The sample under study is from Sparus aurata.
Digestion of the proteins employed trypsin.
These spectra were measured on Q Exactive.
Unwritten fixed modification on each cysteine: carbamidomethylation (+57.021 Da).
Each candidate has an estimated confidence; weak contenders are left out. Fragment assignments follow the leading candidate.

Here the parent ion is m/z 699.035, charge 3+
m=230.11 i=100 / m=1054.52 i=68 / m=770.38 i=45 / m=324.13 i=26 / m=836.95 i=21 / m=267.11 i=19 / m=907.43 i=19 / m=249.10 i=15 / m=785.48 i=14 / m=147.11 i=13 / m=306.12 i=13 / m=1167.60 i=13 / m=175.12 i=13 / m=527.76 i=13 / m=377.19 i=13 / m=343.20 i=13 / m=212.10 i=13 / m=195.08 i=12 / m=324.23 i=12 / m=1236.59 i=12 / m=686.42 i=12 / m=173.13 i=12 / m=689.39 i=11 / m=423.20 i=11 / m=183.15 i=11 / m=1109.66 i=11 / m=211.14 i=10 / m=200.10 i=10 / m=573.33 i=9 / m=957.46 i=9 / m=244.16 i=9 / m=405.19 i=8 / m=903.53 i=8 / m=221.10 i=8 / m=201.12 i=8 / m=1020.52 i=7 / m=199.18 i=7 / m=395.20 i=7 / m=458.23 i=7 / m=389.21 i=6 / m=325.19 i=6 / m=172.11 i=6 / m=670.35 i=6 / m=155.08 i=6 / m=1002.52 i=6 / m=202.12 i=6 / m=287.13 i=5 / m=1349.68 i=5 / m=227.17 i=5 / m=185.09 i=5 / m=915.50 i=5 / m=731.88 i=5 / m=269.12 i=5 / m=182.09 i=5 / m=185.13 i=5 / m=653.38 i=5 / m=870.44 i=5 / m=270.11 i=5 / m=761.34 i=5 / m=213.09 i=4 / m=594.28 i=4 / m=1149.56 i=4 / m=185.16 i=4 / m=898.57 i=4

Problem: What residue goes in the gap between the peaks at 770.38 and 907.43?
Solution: Spacing 137.05 -> histidine (H), residue mass 137.06.

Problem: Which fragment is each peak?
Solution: 175.12 -> y1 | 212.10 -> b4(2+) | 249.10 -> b2-H2O | 267.11 -> b2 | 306.12 -> b3-H2O | 324.13 -> b3 | 324.23 -> internal PIL | 395.20 -> a4 | 405.19 -> b4-H2O | 423.20 -> b4 | 458.23 -> y4 | 653.38 -> internal PILISE | 731.88 -> y13(2+) | 770.38 -> y7 | 836.95 -> y15(2+) | 907.43 -> y8 | 1002.52 -> y9-H2O | 1020.52 -> y9 | 1149.56 -> y10 | 1236.59 -> y11 | 1349.68 -> y12

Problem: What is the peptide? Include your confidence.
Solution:
* EHGVPILISEIHPSQPADR	0.99

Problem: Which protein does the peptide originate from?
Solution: Golgi-associated PDZ and coiled-coil motif-containing protein (GOPC, A0A671V0J4), residues 300 to 318.

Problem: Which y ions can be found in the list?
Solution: y1, y4, y7, y8, y9, y10, y11, y12, y13 and y15.

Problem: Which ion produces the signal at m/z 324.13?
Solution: m/z 324.13: b3, the first 3 residues (EHG), charge 1+.